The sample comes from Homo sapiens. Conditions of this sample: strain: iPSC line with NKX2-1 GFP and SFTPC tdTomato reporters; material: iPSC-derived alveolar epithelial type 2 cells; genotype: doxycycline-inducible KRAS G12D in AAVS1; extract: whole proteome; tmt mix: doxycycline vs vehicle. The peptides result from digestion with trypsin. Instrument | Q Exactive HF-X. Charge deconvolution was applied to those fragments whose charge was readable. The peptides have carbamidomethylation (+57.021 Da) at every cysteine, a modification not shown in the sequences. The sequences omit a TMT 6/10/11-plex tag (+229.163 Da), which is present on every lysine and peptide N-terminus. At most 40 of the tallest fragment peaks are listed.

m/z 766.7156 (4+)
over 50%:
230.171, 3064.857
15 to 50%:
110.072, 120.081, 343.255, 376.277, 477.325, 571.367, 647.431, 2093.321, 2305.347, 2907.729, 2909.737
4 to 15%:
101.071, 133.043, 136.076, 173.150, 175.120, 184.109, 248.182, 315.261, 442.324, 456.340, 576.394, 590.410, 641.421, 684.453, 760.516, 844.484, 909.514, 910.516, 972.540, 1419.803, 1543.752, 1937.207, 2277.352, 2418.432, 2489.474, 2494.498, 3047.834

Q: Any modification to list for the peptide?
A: No.

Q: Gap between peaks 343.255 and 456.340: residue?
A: Difference 113.085, in line with leucine or isoleucine (L/I) (residue mass 113.084).

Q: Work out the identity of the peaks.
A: [(376.277, "y(1)"), (477.325, "y(2)"), (576.394, "y(3)"), (647.431, "y(4)"), (760.516, "y(5)"), (343.255, "b(1)"), (456.340, "b(2)"), (571.367, "b(3)"), (684.453, "b(4)"), (844.484, "b(5)"), (972.540, "b(6)"), (315.261, "a(1)"), (101.071, "Imm-Q"), (133.043, "Imm-C(cam)"), (136.076, "Imm-Y"), (230.171, "whole tag")]

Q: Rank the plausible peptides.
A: LIDLCQPTQKKYQIAVTK (confidence 99%)

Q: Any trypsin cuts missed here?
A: Missed cleavage count: 2; located after K10 and K11.

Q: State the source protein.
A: Structural maintenance of chromosomes protein 1A (SMC1A, Q14683), residues 519 to 536.

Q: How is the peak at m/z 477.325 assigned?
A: The ion y(2) accounts for m/z 477.325: the last 2 residues (TK), charge 1+.

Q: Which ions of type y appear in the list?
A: y1, y2, y3, y4 and y5.